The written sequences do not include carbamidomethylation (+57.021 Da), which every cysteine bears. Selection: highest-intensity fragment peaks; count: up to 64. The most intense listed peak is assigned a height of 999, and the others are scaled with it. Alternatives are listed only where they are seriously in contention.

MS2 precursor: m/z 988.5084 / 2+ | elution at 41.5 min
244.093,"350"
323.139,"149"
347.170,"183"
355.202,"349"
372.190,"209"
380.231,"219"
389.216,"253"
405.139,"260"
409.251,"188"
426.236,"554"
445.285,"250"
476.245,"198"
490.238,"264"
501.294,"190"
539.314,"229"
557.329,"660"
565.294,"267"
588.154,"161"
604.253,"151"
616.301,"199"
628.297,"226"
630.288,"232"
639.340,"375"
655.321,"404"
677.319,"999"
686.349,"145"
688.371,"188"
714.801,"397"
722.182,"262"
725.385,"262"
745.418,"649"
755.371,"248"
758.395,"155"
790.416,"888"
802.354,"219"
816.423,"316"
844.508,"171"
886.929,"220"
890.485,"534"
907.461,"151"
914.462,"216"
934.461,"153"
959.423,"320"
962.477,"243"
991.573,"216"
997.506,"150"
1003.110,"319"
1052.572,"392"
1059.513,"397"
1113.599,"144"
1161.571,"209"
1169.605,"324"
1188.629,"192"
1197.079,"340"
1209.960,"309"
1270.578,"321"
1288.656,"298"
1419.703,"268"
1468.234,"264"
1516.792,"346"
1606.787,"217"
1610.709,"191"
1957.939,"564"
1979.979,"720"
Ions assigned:
  389.216 y3
  476.245 y4
  677.319 y6
  790.416 y7
  1288.656 y12
  1419.703 y13
  557.329 b6
  688.371 b7
  816.423 b8
  372.190 y3-NH3
  355.202 b4-H2O
  426.236 b5-H2O
  539.314 b6-H2O
  1169.605 b12-NH3
Possible sequences: {"ASITAIMQDGVVINSSNQK": "high, 90%"}
Mods: none
Theoretical neutral mass: 1975.0044 Da
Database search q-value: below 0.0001
Organism: Flavobacterium johnsoniae

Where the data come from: This sample is of Flavobacterium johnsoniae origin. Cleavage enzyme: trypsin. Data were collected on timsTOF Pro.